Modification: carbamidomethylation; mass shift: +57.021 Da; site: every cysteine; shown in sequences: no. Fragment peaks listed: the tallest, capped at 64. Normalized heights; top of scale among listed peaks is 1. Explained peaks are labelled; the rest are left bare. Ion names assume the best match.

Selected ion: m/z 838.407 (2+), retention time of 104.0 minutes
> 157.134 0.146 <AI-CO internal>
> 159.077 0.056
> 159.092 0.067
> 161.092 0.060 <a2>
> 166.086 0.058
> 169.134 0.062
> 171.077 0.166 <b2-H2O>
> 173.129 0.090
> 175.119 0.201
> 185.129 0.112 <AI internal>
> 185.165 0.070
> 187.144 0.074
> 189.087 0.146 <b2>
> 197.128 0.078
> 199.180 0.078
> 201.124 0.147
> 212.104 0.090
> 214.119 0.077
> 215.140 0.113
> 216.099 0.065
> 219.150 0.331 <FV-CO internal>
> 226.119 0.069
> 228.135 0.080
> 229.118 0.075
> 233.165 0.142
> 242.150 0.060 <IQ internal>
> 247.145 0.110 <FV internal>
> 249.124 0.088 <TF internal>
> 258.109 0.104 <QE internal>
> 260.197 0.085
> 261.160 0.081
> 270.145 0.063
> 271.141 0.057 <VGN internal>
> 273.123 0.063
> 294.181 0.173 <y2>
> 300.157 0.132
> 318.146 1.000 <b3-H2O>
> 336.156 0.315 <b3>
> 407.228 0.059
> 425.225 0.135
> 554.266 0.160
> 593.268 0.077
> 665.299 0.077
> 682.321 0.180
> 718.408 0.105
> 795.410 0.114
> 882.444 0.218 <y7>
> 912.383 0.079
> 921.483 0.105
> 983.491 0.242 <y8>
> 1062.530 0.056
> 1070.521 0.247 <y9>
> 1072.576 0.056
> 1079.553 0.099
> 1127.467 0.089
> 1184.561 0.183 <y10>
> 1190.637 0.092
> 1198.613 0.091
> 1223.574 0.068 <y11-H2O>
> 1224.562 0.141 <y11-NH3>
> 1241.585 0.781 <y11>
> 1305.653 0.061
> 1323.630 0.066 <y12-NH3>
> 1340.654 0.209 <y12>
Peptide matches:
- STFVGNSTAIQEM[+15.9949]FK (0.99)
Bond coverage: 8 of 14; Measured neutral mass: 1674.799 Da; Cleavage: one end was not made by the enzyme; Residues whose order the peaks leave open: S1-T2, A9-M13, F14-K15

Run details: The sample was digested using trypsin. Instrument | Q Exactive.